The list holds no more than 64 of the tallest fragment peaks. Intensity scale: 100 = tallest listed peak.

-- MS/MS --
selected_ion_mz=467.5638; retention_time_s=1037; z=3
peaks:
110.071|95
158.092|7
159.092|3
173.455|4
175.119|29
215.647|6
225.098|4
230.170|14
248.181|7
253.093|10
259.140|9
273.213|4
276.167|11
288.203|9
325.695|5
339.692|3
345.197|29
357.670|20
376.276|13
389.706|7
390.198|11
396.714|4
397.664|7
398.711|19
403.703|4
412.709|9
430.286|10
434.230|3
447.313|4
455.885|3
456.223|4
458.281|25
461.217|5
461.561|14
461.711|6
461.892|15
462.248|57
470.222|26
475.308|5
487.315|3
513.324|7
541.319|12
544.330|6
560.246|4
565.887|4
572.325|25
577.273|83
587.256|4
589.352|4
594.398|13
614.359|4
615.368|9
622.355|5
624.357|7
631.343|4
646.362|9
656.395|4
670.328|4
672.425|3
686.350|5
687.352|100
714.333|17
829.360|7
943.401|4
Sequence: (tmt)-DINDHDWTR - 99%
Modifications: a TMT 6/10/11-plex tag on the N-terminus
Formula: C57[13C]4H90N17[15N]O20
Calculated monoisotopic mass: 1399.6683 Da
Explained intensity: 75%
Cleavages seen: 8 of 8
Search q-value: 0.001
Protein: Semenogelin-2 (SEMG2, Q02383)
Position in protein: 72-80
Peak identities: {"y1": 175.119, "y2": 276.167, "y3": 462.248, "y4": 577.273, "y5": 714.333, "y5^2": 357.670, "y6": 829.360, "y7": 943.401, "b1": 345.197, "b2": 458.281, "b3": 572.325, "b4": 687.352, "b5^2": 412.709, "b6^2": 470.222, "y1-NH3": 158.092, "y2-NH3": 259.140, "y4-NH3": 560.246, "b4-NH3": 670.328, "b5-H2O^2": 403.703, "b6-H2O^2": 461.217, "b6-NH3^2": 461.711, "a2": 430.286, "a3": 544.330, "parent-H2O^3": 461.561, "parent-NH3^3": 461.892, "internal-DH-CO": 225.098, "internal-DH": 253.093, "imm. H": 110.071, "imm. W": 159.092, "whole tag": 230.170}

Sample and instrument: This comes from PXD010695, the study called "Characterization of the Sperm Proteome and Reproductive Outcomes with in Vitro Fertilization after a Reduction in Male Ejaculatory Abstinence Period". The sample analysed here came from Homo sapiens. Recorded for this sample: material: sperm from semen; clinical group: normal. Proteolysis: trypsin. These are HCD spectra acquired on Orbitrap Fusion.